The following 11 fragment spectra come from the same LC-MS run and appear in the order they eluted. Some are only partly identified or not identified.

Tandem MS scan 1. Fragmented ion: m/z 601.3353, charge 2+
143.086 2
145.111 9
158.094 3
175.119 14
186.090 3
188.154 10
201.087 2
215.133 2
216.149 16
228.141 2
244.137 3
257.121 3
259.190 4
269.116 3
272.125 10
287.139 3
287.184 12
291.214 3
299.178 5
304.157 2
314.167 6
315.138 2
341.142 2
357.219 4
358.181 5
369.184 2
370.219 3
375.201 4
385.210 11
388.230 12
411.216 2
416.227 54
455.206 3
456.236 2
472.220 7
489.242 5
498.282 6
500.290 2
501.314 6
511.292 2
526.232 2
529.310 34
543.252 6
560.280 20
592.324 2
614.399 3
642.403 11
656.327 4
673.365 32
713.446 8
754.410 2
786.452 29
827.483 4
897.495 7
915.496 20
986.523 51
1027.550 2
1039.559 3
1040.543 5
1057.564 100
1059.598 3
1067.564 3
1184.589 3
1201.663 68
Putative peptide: [+144.1021]-AAEIIANAER, probability 0.99
Calculated monoisotopic mass: 1200.6584 Da | Organism: Acidithiobacillus ferrooxidans
Ion assignments:
143.086 2 ?
145.111 9 tag ion
158.094 3 y1-NH3
175.119 14 y1
186.090 3 ?
188.154 10 a1
201.087 2 AE internal
215.133 2 ?
216.149 16 b1
228.141 2 ?
244.137 3 ?
257.121 3 ?
259.190 4 a2
269.116 3 ?
272.125 10 y5-NH3 2+
287.139 3 y2-NH3
287.184 12 b2
291.214 3 ?
299.178 5 ?
304.157 2 y2
314.167 6 ?
315.138 2 ?
341.142 2 ?
357.219 4 ?
358.181 5 ?
369.184 2 ?
370.219 3 ?
375.201 4 y3
385.210 11 y7-NH3 2+
388.230 12 a3
411.216 2 ?
416.227 54 b3
455.206 3 ?
456.236 2 ?
472.220 7 y4-NH3
489.242 5 y4
498.282 6 ?
500.290 2 ?
501.314 6 a4
511.292 2 b4-H2O
526.232 2 ?
529.310 34 b4
543.252 6 y5-NH3
560.280 20 y5
592.324 2 parent-H2O 2+
614.399 3 a5
642.403 11 b5
656.327 4 y6-NH3
673.365 32 y6
713.446 8 ?
754.410 2 ?
786.452 29 y7
827.483 4 b7
897.495 7 y8-H2O
915.496 20 y8
986.523 51 y9
1027.550 2 b9
1039.559 3 ?
1040.543 5 ?
1057.564 100 ?
1059.598 3 ?
1067.564 3 ?
1184.589 3 ?
1201.663 68 parent

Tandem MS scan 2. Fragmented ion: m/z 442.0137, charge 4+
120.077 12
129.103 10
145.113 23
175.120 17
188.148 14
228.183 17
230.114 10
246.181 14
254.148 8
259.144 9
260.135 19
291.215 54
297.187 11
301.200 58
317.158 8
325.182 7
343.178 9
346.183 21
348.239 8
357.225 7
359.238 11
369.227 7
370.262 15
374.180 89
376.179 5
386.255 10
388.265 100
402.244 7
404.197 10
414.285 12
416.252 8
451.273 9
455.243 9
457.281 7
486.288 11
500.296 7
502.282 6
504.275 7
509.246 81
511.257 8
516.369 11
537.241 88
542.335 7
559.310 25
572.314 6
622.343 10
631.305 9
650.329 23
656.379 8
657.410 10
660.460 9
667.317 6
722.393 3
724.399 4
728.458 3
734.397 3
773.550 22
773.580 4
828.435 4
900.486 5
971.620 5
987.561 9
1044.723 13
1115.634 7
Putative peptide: [+144.1021]-DGGYIAGTIIK[+144.1021]PK[+144.1021], probability 0.99
Calculated monoisotopic mass: 1764.0511 Da | Organism: Acidithiobacillus ferrooxidans
Ion assignments:
120.077 12 ?
129.103 10 ?
145.113 23 ?
175.120 17 ?
188.148 14 ?
228.183 17 ?
230.114 10 AGT internal
246.181 14 ?
254.148 8 ?
259.144 9 ?
260.135 19 b1
291.215 54 y1
297.187 11 ?
301.200 58 ?
317.158 8 b2
325.182 7 ?
343.178 9 ?
346.183 21 a3
348.239 8 ?
357.225 7 ?
359.238 11 ?
369.227 7 ?
370.262 15 ?
374.180 89 b3
376.179 5 ?
386.255 10 ?
388.265 100 y2
402.244 7 ?
404.197 10 ?
414.285 12 ?
416.252 8 ?
451.273 9 ?
455.243 9 ?
457.281 7 ?
486.288 11 ?
500.296 7 ?
502.282 6 ?
504.275 7 ?
509.246 81 a4
511.257 8 ?
516.369 11 ?
537.241 88 b4
542.335 7 ?
559.310 25 ?
572.314 6 ?
622.343 10 ?
631.305 9 ?
650.329 23 b5
656.379 8 ?
657.410 10 ?
660.460 9 y3
667.317 6 ?
722.393 3 ?
724.399 4 ?
728.458 3 ?
734.397 3 ?
773.550 22 y4
773.580 4 ?
828.435 4 ?
900.486 5 ?
971.620 5 ?
987.561 9 ?
1044.723 13 ?
1115.634 7 ?

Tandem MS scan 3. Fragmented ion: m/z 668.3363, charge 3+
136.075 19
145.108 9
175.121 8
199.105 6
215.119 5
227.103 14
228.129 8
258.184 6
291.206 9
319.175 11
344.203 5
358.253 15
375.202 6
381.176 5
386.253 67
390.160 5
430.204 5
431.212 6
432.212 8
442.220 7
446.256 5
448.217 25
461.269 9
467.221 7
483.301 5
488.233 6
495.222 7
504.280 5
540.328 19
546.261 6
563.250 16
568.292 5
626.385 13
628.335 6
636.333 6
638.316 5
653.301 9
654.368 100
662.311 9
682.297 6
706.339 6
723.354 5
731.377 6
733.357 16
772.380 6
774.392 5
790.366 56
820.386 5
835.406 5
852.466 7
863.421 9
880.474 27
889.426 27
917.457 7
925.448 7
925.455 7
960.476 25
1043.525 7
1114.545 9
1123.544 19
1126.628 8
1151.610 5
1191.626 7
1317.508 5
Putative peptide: [+144.1021]-IGAPGNPEYAVGAVDESGR, probability 0.99
Calculated monoisotopic mass: 2001.9878 Da | Organism: Acidithiobacillus ferrooxidans
Ion assignments:
136.075 19 immonium Y
145.108 9 tag ion
175.121 8 y1
199.105 6 ?
215.119 5 ?
227.103 14 PE internal
228.129 8 ?
258.184 6 ?
291.206 9 ?
319.175 11 y3
344.203 5 ?
358.253 15 a3
375.202 6 ?
381.176 5 ?
386.253 67 b3
390.160 5 ?
430.204 5 y4-H2O
431.212 6 ?
432.212 8 ?
442.220 7 ?
446.256 5 ?
448.217 25 y4
461.269 9 ?
467.221 7 ?
483.301 5 b4
488.233 6 ?
495.222 7 PGNPE internal
504.280 5 ?
540.328 19 b5
546.261 6 ?
563.250 16 y5
568.292 5 ?
626.385 13 ?
628.335 6 ?
636.333 6 ?
638.316 5 ?
653.301 9 ?
654.368 100 b6
662.311 9 y6
682.297 6 ?
706.339 6 ?
723.354 5 ?
731.377 6 ?
733.357 16 y7
772.380 6 ?
774.392 5 ?
790.366 56 y8
820.386 5 ?
835.406 5 ?
852.466 7 a8
863.421 9 b8-NH3
880.474 27 b8
889.426 27 y9
917.457 7 ?
925.448 7 ?
925.455 7 ?
960.476 25 y10
1043.525 7 b9
1114.545 9 b10
1123.544 19 y11
1126.628 8 ?
1151.610 5 ?
1191.626 7 ?
1317.508 5 ?

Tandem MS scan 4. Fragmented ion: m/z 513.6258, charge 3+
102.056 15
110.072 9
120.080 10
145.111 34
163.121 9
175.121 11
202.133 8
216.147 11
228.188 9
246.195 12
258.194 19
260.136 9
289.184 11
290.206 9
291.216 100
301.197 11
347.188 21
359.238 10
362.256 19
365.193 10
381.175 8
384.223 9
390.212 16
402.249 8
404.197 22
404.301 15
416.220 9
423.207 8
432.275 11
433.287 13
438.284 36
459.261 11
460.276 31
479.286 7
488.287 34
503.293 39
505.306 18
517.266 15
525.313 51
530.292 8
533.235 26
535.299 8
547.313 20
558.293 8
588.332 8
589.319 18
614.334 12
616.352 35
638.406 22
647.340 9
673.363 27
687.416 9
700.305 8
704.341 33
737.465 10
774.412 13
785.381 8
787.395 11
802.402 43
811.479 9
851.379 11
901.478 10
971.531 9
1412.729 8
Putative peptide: [+144.1021]-ITEQGEVLSFK[+144.1021], probability 0.99
Calculated monoisotopic mass: 1537.8595 Da | Organism: Acidithiobacillus ferrooxidans
Ion assignments:
102.056 15 immonium E
110.072 9 ?
120.080 10 immonium F
145.111 34 tag ion
163.121 9 ?
175.121 11 ?
202.133 8 ?
216.147 11 ?
228.188 9 ?
246.195 12 ?
258.194 19 b1
260.136 9 ?
289.184 11 ?
290.206 9 ?
291.216 100 y1
301.197 11 ?
347.188 21 ?
359.238 10 b2
362.256 19 ?
365.193 10 ?
381.175 8 ?
384.223 9 ?
390.212 16 ?
402.249 8 ?
404.197 22 ?
404.301 15 ?
416.220 9 ?
423.207 8 ?
432.275 11 ?
433.287 13 ?
438.284 36 y2
459.261 11 ?
460.276 31 ?
479.286 7 ?
488.287 34 b3
503.293 39 ?
505.306 18 ?
517.266 15 ?
525.313 51 y3
530.292 8 ?
533.235 26 ?
535.299 8 ?
547.313 20 ?
558.293 8 ?
588.332 8 ?
589.319 18 ?
614.334 12 ?
616.352 35 b4
638.406 22 y4
647.340 9 ?
673.363 27 b5
687.416 9 ?
700.305 8 ?
704.341 33 ?
737.465 10 y5
774.412 13 a6
785.381 8 b6-NH3
787.395 11 ?
802.402 43 b6
811.479 9 ?
851.379 11 ?
901.478 10 b7
971.531 9 ?
1412.729 8 ?

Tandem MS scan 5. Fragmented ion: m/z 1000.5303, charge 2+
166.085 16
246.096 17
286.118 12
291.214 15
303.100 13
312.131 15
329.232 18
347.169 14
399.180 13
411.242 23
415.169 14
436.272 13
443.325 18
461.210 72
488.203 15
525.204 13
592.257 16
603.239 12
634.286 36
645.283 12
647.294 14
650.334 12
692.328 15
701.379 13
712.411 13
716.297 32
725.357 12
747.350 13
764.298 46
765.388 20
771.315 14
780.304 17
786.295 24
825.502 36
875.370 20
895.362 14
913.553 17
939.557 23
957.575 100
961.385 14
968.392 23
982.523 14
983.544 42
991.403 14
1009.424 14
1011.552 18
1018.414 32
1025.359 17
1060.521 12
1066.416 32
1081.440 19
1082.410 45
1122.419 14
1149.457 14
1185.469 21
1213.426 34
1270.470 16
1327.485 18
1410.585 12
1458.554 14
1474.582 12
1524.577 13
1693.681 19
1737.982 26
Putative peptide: [+144.1021]-SSAEDIELALDAAHAAK[+144.1021], probability 0.90
Calculated monoisotopic mass: 1999.0466 Da | Organism: Acidithiobacillus ferrooxidans
Ion assignments:
166.085 16 ?
246.096 17 ?
286.118 12 ?
291.214 15 y1
303.100 13 ?
312.131 15 ?
329.232 18 ?
347.169 14 ?
399.180 13 ?
411.242 23 ?
415.169 14 ?
436.272 13 ?
443.325 18 ?
461.210 72 ?
488.203 15 ?
525.204 13 ?
592.257 16 ?
603.239 12 ?
634.286 36 b5
645.283 12 ?
647.294 14 ?
650.334 12 ?
692.328 15 ?
701.379 13 ?
712.411 13 y6
716.297 32 ?
725.357 12 ?
747.350 13 b6
764.298 46 ?
765.388 20 ?
771.315 14 ?
780.304 17 ?
786.295 24 ?
825.502 36 ?
875.370 20 ?
895.362 14 ?
913.553 17 ?
939.557 23 ?
957.575 100 ?
961.385 14 ?
968.392 23 ?
982.523 14 ?
983.544 42 ?
991.403 14 ?
1009.424 14 ?
1011.552 18 y9
1018.414 32 ?
1025.359 17 ?
1060.521 12 b9
1066.416 32 ?
1081.440 19 ?
1082.410 45 ?
1122.419 14 ?
1149.457 14 ?
1185.469 21 ?
1213.426 34 ?
1270.470 16 ?
1327.485 18 ?
1410.585 12 ?
1458.554 14 ?
1474.582 12 ?
1524.577 13 ?
1693.681 19 ?
1737.982 26 ?

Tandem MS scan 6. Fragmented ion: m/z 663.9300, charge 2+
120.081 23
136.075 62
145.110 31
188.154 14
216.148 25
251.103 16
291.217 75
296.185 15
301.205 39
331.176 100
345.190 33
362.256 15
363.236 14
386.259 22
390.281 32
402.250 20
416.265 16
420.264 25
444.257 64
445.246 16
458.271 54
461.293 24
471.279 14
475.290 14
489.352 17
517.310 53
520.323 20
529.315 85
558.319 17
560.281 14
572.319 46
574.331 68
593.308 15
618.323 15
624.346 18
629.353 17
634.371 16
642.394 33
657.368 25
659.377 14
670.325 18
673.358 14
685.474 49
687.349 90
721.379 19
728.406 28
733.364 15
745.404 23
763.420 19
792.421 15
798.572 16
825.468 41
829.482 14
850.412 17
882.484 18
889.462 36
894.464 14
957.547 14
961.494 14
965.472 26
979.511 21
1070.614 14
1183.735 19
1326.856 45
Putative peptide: [+144.1021]-AELALPVVVK[+144.1021], probability 0.99
Calculated monoisotopic mass: 1325.8526 Da | Organism: Acidithiobacillus ferrooxidans
Ion assignments:
120.081 23 ?
136.075 62 ?
145.110 31 tag ion
188.154 14 a1
216.148 25 b1
251.103 16 ?
291.217 75 y1
296.185 15 ?
301.205 39 ?
331.176 100 ?
345.190 33 b2
362.256 15 ?
363.236 14 ?
386.259 22 ?
390.281 32 y2
402.250 20 ?
416.265 16 ?
420.264 25 ?
444.257 64 ?
445.246 16 ?
458.271 54 b3
461.293 24 ?
471.279 14 ?
475.290 14 ?
489.352 17 y3
517.310 53 ?
520.323 20 ?
529.315 85 b4
558.319 17 ?
560.281 14 ?
572.319 46 ?
574.331 68 ?
593.308 15 ?
618.323 15 ?
624.346 18 ?
629.353 17 ?
634.371 16 ?
642.394 33 b5
657.368 25 ?
659.377 14 ?
670.325 18 ?
673.358 14 ?
685.474 49 y5
687.349 90 ?
721.379 19 ?
728.406 28 ?
733.364 15 ?
745.404 23 ?
763.420 19 ?
792.421 15 ?
798.572 16 y6
825.468 41 ?
829.482 14 ?
850.412 17 ?
882.484 18 ?
889.462 36 ?
894.464 14 ?
957.547 14 ?
961.494 14 ?
965.472 26 ?
979.511 21 ?
1070.614 14 ?
1183.735 19 ?
1326.856 45 parent

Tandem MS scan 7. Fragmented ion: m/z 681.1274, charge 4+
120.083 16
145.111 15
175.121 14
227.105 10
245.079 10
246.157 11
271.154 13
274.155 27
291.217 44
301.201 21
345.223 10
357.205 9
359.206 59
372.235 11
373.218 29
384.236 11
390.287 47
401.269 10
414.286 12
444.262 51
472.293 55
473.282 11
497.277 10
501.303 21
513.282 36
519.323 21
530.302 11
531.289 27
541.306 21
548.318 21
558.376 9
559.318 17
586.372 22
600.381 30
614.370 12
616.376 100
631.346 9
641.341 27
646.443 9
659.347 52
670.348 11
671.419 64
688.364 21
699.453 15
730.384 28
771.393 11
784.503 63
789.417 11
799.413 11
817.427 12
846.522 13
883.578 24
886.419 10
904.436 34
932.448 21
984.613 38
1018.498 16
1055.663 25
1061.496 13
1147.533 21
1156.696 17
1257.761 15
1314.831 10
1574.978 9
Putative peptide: [+144.1021]-VDISETDNEFLIK[+144.1021]AEIPEVK[+144.1021], probability 0.99
Calculated monoisotopic mass: 2720.4849 Da | Organism: Acidithiobacillus ferrooxidans
Ion assignments:
120.083 16 immonium F
145.111 15 tag ion
175.121 14 ?
227.105 10 ?
245.079 10 ?
246.157 11 ?
271.154 13 ?
274.155 27 ?
291.217 44 y1
301.201 21 ?
345.223 10 ?
357.205 9 ?
359.206 59 b2
372.235 11 ?
373.218 29 ?
384.236 11 ?
390.287 47 y2
401.269 10 ?
414.286 12 ?
444.262 51 ?
472.293 55 b3
473.282 11 ?
497.277 10 ?
501.303 21 ?
513.282 36 ?
519.323 21 y3
530.302 11 ?
531.289 27 ?
541.306 21 b4-H2O
548.318 21 ?
558.376 9 ?
559.318 17 b4
586.372 22 IK[+144.1021]AE internal
600.381 30 ?
614.370 12 ?
616.376 100 y4
631.346 9 ?
641.341 27 ?
646.443 9 FLIK[+144.1021] internal
659.347 52 ?
670.348 11 b5-H2O
671.419 64 ?
688.364 21 b5
699.453 15 ?
730.384 28 ?
771.393 11 b6-H2O
784.503 63 ?
789.417 11 b6
799.413 11 ?
817.427 12 ?
846.522 13 ?
883.578 24 ?
886.419 10 b7-H2O
904.436 34 b7
932.448 21 ?
984.613 38 ?
1018.498 16 b8
1055.663 25 ?
1061.496 13 ?
1147.533 21 b9
1156.696 17 ?
1257.761 15 ?
1314.831 10 y9
1574.978 9 y11

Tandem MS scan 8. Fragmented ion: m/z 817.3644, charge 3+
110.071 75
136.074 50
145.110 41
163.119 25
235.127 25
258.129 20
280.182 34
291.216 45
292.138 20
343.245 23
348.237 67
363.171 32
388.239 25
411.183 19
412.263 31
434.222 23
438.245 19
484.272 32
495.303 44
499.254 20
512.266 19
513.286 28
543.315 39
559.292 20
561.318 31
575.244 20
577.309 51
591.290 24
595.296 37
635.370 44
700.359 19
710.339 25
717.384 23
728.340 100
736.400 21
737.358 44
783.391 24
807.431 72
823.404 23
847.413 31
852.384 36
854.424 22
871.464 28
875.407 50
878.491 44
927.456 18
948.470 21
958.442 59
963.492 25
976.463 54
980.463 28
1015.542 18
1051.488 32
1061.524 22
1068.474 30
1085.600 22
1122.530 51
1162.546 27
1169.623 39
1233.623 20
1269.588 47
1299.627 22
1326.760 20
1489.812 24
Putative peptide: [+144.1021]-VVSMPC[+45.9877]M[+15.9949]NIFAAQDAAYQER, probability 0.70; alternatively [+144.1021]-VVSM[+15.9949]PC[+45.9877]MNIFAAQDAAYQER, probability 0.15
Organism: Acidithiobacillus ferrooxidans
Ion assignments, taking the likeliest candidate:
110.071 75 ?
136.074 50 immonium Y
145.110 41 tag ion
163.119 25 ?
235.127 25 ?
258.129 20 ?
280.182 34 ?
291.216 45 ?
292.138 20 ?
343.245 23 b2
348.237 67 ?
363.171 32 ?
388.239 25 ?
411.183 19 ?
412.263 31 b3-H2O
434.222 23 ?
438.245 19 ?
484.272 32 ?
495.303 44 ?
499.254 20 ?
512.266 19 ?
513.286 28 ?
543.315 39 b4-H2O
559.292 20 ?
561.318 31 b4
575.244 20 ?
577.309 51 ?
591.290 24 ?
595.296 37 ?
635.370 44 ?
700.359 19 ?
710.339 25 ?
717.384 23 ?
728.340 100 ?
736.400 21 ?
737.358 44 y6
783.391 24 ?
807.431 72 ?
823.404 23 ?
847.413 31 ?
852.384 36 y7
854.424 22 ?
871.464 28 ?
875.407 50 ?
878.491 44 ?
927.456 18 ?
948.470 21 ?
958.442 59 ?
963.492 25 ?
976.463 54 ?
980.463 28 ?
1015.542 18 ?
1051.488 32 y9
1061.524 22 ?
1068.474 30 ?
1085.600 22 ?
1122.530 51 y10
1162.546 27 ?
1169.623 39 ?
1233.623 20 ?
1269.588 47 y11
1299.627 22 ?
1326.760 20 ?
1489.812 24 ?

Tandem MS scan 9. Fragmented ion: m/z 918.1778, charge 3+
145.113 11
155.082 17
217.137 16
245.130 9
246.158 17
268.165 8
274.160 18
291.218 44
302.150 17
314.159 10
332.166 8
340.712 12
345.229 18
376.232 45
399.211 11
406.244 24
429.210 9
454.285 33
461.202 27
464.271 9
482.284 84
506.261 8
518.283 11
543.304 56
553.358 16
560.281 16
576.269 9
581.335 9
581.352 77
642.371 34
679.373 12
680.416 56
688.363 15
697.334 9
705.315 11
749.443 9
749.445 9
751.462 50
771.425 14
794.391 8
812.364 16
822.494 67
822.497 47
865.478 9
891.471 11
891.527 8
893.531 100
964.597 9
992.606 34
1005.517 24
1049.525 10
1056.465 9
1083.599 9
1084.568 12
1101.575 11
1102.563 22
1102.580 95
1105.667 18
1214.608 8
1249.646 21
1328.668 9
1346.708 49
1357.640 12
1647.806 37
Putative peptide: [+144.1021]-TVHVVAAAVLPGFPFPSFEVHDK[+144.1021], probability 0.99
Calculated monoisotopic mass: 2751.4992 Da
Ion assignments:
145.113 11 ?
155.082 17 PG internal
217.137 16 ?
245.130 9 FP internal
246.158 17 b1
268.165 8 LPG internal
274.160 18 ?
291.218 44 y1
302.150 17 PGF internal
314.159 10 ?
332.166 8 ?
340.712 12 b5 2+
345.229 18 b2
376.232 45 b6 2+
399.211 11 ?
406.244 24 y2
429.210 9 ?
454.285 33 a3
461.202 27 PSFE internal
464.271 9 b3-H2O
482.284 84 b3
506.261 8 ?
518.283 11 ?
543.304 56 y3
553.358 16 a4
560.281 16 ?
576.269 9 ?
581.335 9 ?
581.352 77 b4
642.371 34 y4
679.373 12 ?
680.416 56 b5
688.363 15 ?
697.334 9 PSFEVH internal
705.315 11 ?
749.443 9 ?
749.445 9 ?
751.462 50 b6
771.425 14 y5
794.391 8 ?
812.364 16 ?
822.494 67 b7
822.497 47 ?
865.478 9 ?
891.471 11 ?
891.527 8 ?
893.531 100 b8
964.597 9 ?
992.606 34 b9
1005.517 24 y7
1049.525 10 ?
1056.465 9 ?
1083.599 9 ?
1084.568 12 y8-H2O
1101.575 11 ?
1102.563 22 y8
1102.580 95 ?
1105.667 18 b10
1214.608 8 ?
1249.646 21 y9
1328.668 9 y10-H2O
1346.708 49 y10
1357.640 12 ?
1647.806 37 y13

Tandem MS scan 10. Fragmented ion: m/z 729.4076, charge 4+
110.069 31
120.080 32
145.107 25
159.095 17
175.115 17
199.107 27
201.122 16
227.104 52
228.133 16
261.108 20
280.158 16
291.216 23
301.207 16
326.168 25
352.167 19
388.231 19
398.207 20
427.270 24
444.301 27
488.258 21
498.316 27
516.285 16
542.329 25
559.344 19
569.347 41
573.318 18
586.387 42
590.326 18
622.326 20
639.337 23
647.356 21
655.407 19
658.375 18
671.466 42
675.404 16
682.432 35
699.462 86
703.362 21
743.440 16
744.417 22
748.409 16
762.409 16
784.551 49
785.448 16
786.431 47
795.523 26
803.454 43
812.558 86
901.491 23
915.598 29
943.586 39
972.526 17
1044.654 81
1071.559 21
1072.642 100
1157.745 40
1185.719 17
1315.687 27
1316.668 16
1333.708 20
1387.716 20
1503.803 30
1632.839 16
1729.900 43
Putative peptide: [+144.1021]-RLTALLMELPEVAGSVTADFPDRLR, probability 0.99
Calculated monoisotopic mass: 2913.5868 Da | Organism: Acidithiobacillus ferrooxidans
Ion assignments:
110.069 31 ?
120.080 32 immonium F
145.107 25 ?
159.095 17 ?
175.115 17 ?
199.107 27 PE-CO internal
201.122 16 ?
227.104 52 PE internal
228.133 16 VAG internal
261.108 20 ?
280.158 16 ?
291.216 23 ?
301.207 16 b1
326.168 25 ?
352.167 19 ?
388.231 19 ?
398.207 20 ?
427.270 24 y3-NH3
444.301 27 y3
488.258 21 ?
498.316 27 b3-NH3
516.285 16 ?
542.329 25 ?
559.344 19 ?
569.347 41 b4-NH3
573.318 18 ?
586.387 42 b4
590.326 18 ?
622.326 20 ?
639.337 23 ?
647.356 21 ?
655.407 19 ?
658.375 18 ?
671.466 42 ?
675.404 16 ?
682.432 35 b5-NH3
699.462 86 b5
703.362 21 ?
743.440 16 ?
744.417 22 ?
748.409 16 ?
762.409 16 ?
784.551 49 a6
785.448 16 y6-H2O
786.431 47 y6-NH3
795.523 26 b6-NH3
803.454 43 y6
812.558 86 b6
901.491 23 ?
915.598 29 a7
943.586 39 b7
972.526 17 ?
1044.654 81 ?
1071.559 21 ?
1072.642 100 b8
1157.745 40 ?
1185.719 17 b9
1315.687 27 y12-H2O
1316.668 16 y12-NH3
1333.708 20 y12
1387.716 20 y13-NH3
1503.803 30 y14
1632.839 16 y15
1729.900 43 y16

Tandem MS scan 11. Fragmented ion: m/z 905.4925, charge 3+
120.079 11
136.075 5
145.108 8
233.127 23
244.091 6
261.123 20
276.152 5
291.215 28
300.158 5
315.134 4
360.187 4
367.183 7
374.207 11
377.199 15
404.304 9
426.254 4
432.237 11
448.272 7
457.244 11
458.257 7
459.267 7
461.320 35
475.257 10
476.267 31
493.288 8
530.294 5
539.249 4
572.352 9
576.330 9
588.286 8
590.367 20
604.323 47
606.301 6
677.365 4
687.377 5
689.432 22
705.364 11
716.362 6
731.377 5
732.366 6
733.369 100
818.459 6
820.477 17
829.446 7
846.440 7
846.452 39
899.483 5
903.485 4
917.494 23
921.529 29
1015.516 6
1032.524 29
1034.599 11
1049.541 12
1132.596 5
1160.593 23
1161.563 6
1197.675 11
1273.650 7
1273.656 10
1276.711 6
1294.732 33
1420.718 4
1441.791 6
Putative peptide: [+144.1021]-MTVQELADQLFPYLTMVEGLK[+144.1021], probability 0.80; alternatively [+144.1021]-MTVQELADQLFPYLTMVEGIK[+144.1021], probability 0.20
Ion assignments, taking the likeliest candidate:
120.079 11 immonium F
136.075 5 immonium Y
145.108 8 tag ion
233.127 23 PY-CO internal
244.091 6 DQ internal
261.123 20 PY internal
276.152 5 b1
291.215 28 y1
300.158 5 LAD internal
315.134 4 ?
360.187 4 ?
367.183 7 ?
374.207 11 PYL internal
377.199 15 b2
404.304 9 y2
426.254 4 ?
432.237 11 ?
448.272 7 a3
457.244 11 ?
458.257 7 b3-H2O
459.267 7 ?
461.320 35 y3
475.257 10 PYLT internal
476.267 31 b3
493.288 8 ?
530.294 5 ?
539.249 4 ?
572.352 9 y4-H2O
576.330 9 a4
588.286 8 ?
590.367 20 y4
604.323 47 b4
606.301 6 PYLTM internal
677.365 4 ?
687.377 5 ?
689.432 22 y5
705.364 11 PYLTMV internal
716.362 6 ?
731.377 5 ?
732.366 6 ?
733.369 100 b5
818.459 6 a6
820.477 17 y6
829.446 7 ?
846.440 7 ?
846.452 39 b6
899.483 5 y14 2+
903.485 4 ?
917.494 23 b7
921.529 29 y7
1015.516 6 ?
1032.524 29 b8
1034.599 11 y8
1049.541 12 ?
1132.596 5 ?
1160.593 23 b9
1161.563 6 ?
1197.675 11 y9
1273.650 7 ?
1273.656 10 b10
1276.711 6 y10-H2O
1294.732 33 y10
1420.718 4 b11
1441.791 6 y11

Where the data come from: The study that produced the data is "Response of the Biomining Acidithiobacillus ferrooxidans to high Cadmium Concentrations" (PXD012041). Source organism: Acidithiobacillus ferrooxidans ATCC 53993. Digestion of the proteins employed trypsin. Acquisition instrument: TripleTOF 5600.